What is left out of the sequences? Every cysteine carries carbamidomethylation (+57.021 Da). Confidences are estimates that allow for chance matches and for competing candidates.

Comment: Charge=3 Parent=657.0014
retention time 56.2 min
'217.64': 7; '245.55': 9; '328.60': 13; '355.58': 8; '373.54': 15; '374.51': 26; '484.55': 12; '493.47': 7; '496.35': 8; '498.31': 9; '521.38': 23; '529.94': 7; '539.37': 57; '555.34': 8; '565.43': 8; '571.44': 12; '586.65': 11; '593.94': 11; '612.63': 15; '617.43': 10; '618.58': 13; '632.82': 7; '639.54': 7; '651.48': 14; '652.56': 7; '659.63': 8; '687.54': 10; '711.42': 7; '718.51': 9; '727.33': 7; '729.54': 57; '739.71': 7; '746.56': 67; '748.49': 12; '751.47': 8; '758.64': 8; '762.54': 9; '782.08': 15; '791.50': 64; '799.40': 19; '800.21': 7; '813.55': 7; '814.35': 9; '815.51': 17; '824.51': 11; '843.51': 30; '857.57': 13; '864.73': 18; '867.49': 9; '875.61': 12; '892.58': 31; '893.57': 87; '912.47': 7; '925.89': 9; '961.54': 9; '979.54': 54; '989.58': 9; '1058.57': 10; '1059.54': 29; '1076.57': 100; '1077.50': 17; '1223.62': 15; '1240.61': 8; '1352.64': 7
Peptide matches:
1) KLMPFEFPSYASSHLSK (prob. 0.99)
Molecular formula: C92H137N21O25S
Theoretical neutral mass: 1967.9815 Da
Precursor error: +0.4 ppm
Intensity explained: 49%
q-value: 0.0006
Protein's organism: Pogona vitticeps
Observed mass: 1967.982 Da
Order not shown by the fragments: K1-L2, M3-F5, A11-S12, H14-K17
Ions assigned:
'217.64': 7 = ?; '245.55': 9 = ?; '328.60': 13 = ?; '355.58': 8 = ?; '373.54': 15 = ?; '374.51': 26 = ?; '484.55': 12 = y4; '493.47': 7 = ?; '496.35': 8 = ?; '498.31': 9 = ?; '521.38': 23 = ?; '529.94': 7 = y10-H2O++; '539.37': 57 = ?; '555.34': 8 = ?; '565.43': 8 = ?; '571.44': 12 = y5; '586.65': 11 = ?; '593.94': 11 = ?; '612.63': 15 = y11++; '617.43': 10 = b5; '618.58': 13 = ?; '632.82': 7 = ?; '639.54': 7 = ?; '651.48': 14 = parent-H2O+++; '652.56': 7 = ?; '659.63': 8 = ?; '687.54': 10 = ?; '711.42': 7 = y7-H2O; '718.51': 9 = a6; '727.33': 7 = ?; '729.54': 57 = y7; '739.71': 7 = ?; '746.56': 67 = b6; '748.49': 12 = ?; '751.47': 8 = ?; '758.64': 8 = ?; '762.54': 9 = ?; '782.08': 15 = ?; '791.50': 64 = ?; '799.40': 19 = ?; '800.21': 7 = ?; '813.55': 7 = ?; '814.35': 9 = ?; '815.51': 17 = ?; '824.51': 11 = ?; '843.51': 30 = ?; '857.57': 13 = ?; '864.73': 18 = y15++; '867.49': 9 = ?; '875.61': 12 = b7-H2O or y8-NH3; '892.58': 31 = y8; '893.57': 87 = b7; '912.47': 7 = ?; '925.89': 9 = ?; '961.54': 9 = ?; '979.54': 54 = y9; '989.58': 9 = ?; '1058.57': 10 = ?; '1059.54': 29 = b9-H2O or y10-NH3; '1076.57': 100 = y10; '1077.50': 17 = ?; '1223.62': 15 = y11; '1240.61': 8 = b10; '1352.64': 7 = y12

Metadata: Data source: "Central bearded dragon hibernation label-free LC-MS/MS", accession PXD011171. The sample under study is from Pogona vitticeps. The protease here was trypsin. Tandem mass spectra were obtained on Orbitrap Fusion Lumos. Fragment masses are of low resolution, good to about 0.5 m/z.